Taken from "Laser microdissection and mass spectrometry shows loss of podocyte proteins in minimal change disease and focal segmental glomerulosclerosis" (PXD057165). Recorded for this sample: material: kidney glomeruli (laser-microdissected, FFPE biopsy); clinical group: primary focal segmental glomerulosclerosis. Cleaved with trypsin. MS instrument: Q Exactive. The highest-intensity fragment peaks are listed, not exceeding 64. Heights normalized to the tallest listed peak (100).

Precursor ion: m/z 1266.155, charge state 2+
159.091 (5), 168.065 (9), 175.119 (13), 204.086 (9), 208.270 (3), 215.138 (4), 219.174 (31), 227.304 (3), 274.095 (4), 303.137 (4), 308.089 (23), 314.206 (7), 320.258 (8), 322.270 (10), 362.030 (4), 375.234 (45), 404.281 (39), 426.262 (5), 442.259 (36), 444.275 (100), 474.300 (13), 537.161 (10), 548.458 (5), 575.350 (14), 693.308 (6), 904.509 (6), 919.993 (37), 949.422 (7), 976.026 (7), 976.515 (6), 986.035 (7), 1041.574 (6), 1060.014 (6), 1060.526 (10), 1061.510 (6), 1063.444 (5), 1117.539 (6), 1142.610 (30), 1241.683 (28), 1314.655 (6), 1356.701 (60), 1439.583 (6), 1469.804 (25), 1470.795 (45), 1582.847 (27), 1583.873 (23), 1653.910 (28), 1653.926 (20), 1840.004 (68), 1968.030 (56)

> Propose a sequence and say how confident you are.
TLVVC(triox)EGQALLDVTHSELTVTVR (90%)

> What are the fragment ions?
ion	m/z
y1	175.119
b2	215.138
b3	314.206
y3	375.234
y4	474.300
y5	575.350
b6	693.308
y8	904.509
y17^2	919.993
b9	949.422
y9	1041.574
y19^2	1060.014
y10	1142.610
y11	1241.683
y12	1356.701
y13	1469.804
y15	1653.910
y18	1968.030

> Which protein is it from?
Laminin subunit alpha-5 (LAMA5, O15230), residues 1342 to 1364.